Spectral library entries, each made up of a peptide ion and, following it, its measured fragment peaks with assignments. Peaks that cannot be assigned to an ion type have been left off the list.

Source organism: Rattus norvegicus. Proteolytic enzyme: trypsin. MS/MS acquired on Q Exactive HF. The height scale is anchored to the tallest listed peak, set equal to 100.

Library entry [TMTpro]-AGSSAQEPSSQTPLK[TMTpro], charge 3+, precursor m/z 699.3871
157.0970	6	int. PS-CO
167.0813	4	int. PS-H2O
185.0919	9	int. PS
212.1027	2	int. QT-H2O
216.0976	5	int. SQ
230.1133	3	int. QT
254.1138	6	int. PSS-H2O
258.1084	4	int. QE
272.1241	3	int. PSS
305.2142	7	tag ion
317.1453	3	int. SQT
376.2514	8	b1
400.1825	8	int. PSSQ
433.2726	4	b2
451.3196	42	y1
501.2299	4	int. PSSQT
520.3049	9	b3
564.4035	18	y2
589.3262	15	b4-H2O
607.3367	23	b4
650.3787	6	a5
660.3630	12	b5-H2O
661.4564	100	y3
678.3738	32	b5
744.4934	4	y4-H2O
762.5038	21	y4
778.4374	6	a6
806.4320	40	b6
873.5307	7	y5-NH3
907.4794	13	a7
918.4482	3	b7-NH3
935.4744	71	b7
1119.5562	2	b9
1143.6685	6	y8-H2O
1161.6787	5	y8
1188.5815	2	b10-H2O
Match confidence: 99%

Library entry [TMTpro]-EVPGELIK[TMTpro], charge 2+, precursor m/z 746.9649
284.1238	4	int. PGE
305.2143	18	tag ion
397.2081	7	int. PGEL
406.2619	8	a1
434.2566	57	b1
451.3196	46	y1
505.3302	12	a2
510.2925	3	int. PGELI
533.3251	58	b2
564.4035	13	y2
677.4876	12	y3
816.4418	14	b5
863.5526	4	y5
929.5257	17	b6
942.5952	3	y6-H2O
960.6044	74	y6
1042.6100	14	b7
1059.6736	11	y7
1492.9237	100	parent
Match confidence: 99%